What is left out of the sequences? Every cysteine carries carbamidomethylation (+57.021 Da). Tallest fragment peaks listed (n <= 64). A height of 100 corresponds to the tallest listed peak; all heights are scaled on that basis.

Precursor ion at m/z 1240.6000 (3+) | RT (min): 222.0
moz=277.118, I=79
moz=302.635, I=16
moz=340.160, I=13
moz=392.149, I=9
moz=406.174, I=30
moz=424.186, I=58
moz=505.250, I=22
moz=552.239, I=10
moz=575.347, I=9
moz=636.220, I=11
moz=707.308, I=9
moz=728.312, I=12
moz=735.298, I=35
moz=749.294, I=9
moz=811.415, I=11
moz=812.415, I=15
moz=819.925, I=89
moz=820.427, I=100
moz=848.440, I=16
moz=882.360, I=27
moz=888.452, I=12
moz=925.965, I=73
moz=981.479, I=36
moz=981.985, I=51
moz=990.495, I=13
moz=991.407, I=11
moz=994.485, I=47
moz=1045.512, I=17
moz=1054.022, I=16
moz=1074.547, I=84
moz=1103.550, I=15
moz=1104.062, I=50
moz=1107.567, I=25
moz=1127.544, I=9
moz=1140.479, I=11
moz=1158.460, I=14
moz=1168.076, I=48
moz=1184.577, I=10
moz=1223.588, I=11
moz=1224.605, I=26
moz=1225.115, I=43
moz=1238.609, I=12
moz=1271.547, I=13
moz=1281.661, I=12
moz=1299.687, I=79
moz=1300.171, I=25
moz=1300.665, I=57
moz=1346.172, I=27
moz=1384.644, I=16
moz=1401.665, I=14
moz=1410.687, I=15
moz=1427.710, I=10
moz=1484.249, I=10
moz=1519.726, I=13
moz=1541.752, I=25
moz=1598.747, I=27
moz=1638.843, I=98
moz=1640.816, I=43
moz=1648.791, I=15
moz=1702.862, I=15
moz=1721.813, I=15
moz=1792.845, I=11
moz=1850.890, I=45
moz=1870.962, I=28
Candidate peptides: {"EFFVDDFEELLEVQQ[Deamidated]PDPNQPKPEGSETSVLR": "medium, 70%", "EFFVDDFEELLEVQ[Deamidated]QPDPNQPKPEGSETSVLR": "very low, 15%", "EFFVDDFEELLEVQQPDPNQPKPEGSETSVLR picked at isotope +1": "very low, 10%"}
Protein: Disco-interacting protein 2 homolog A (DIP2A, Q14689) | Location: 290-321 | Measured neutral mass: 3718.778 Da
Fragment ions (best match):
moz=277.118, I=79, annotation=b2
moz=302.635, I=16, annotation=?
moz=340.160, I=13, annotation=internal PNQ
moz=392.149, I=9, annotation=?
moz=406.174, I=30, annotation=b3-H2O
moz=424.186, I=58, annotation=b3
moz=505.250, I=22, annotation=b4-H2O
moz=552.239, I=10, annotation=internal PDPNQ
moz=575.347, I=9, annotation=y5
moz=636.220, I=11, annotation=?
moz=707.308, I=9, annotation=?
moz=728.312, I=12, annotation=?
moz=735.298, I=35, annotation=b6-H2O
moz=749.294, I=9, annotation=?
moz=811.415, I=11, annotation=y15-NH3++
moz=812.415, I=15, annotation=?
moz=819.925, I=89, annotation=y15++
moz=820.427, I=100, annotation=y15++ 13C
moz=848.440, I=16, annotation=y8
moz=882.360, I=27, annotation=b7-H2O
moz=888.452, I=12, annotation=?
moz=925.965, I=73, annotation=y17++
moz=981.479, I=36, annotation=y18-H2O++
moz=981.985, I=51, annotation=y18-NH3++
moz=990.495, I=13, annotation=y18++
moz=991.407, I=11, annotation=?
moz=994.485, I=47, annotation=?
moz=1045.512, I=17, annotation=y19-H2O++
moz=1054.022, I=16, annotation=?
moz=1074.547, I=84, annotation=y10
moz=1103.550, I=15, annotation=?
moz=1104.062, I=50, annotation=y20++
moz=1107.567, I=25, annotation=?
moz=1127.544, I=9, annotation=?
moz=1140.479, I=11, annotation=?
moz=1158.460, I=14, annotation=b9
moz=1168.076, I=48, annotation=?
moz=1184.577, I=10, annotation=?
moz=1223.588, I=11, annotation=?
moz=1224.605, I=26, annotation=?
moz=1225.115, I=43, annotation=y22++
moz=1238.609, I=12, annotation=?
moz=1271.547, I=13, annotation=b10
moz=1281.661, I=12, annotation=y23++
moz=1299.687, I=79, annotation=y12
moz=1300.171, I=25, annotation=?
moz=1300.665, I=57, annotation=?
moz=1346.172, I=27, annotation=y24++
moz=1384.644, I=16, annotation=b11
moz=1401.665, I=14, annotation=?
moz=1410.687, I=15, annotation=y25++
moz=1427.710, I=10, annotation=?
moz=1484.249, I=10, annotation=y26++
moz=1519.726, I=13, annotation=?
moz=1541.752, I=25, annotation=y27++
moz=1598.747, I=27, annotation=?
moz=1638.843, I=98, annotation=y15
moz=1640.816, I=43, annotation=?
moz=1648.791, I=15, annotation=y29++
moz=1702.862, I=15, annotation=?
moz=1721.813, I=15, annotation=?
moz=1792.845, I=11, annotation=?
moz=1850.890, I=45, annotation=y17
moz=1870.962, I=28, annotation=?

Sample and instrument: The biological source of the sample is Homo sapiens. Conditions of this sample: strain: OVISE; material: cultured cells; genotype: ARID1A mutant with tet-inducible wild-type ARID1A; treatment: doxycycline (ARID1A induction); dose: 1 µg/ml; time: 96 h; medium: RPMI 1640 with 10% fetal calf serum. Proteolytic enzyme: trypsin. Spectra were acquired by HCD fragmentation.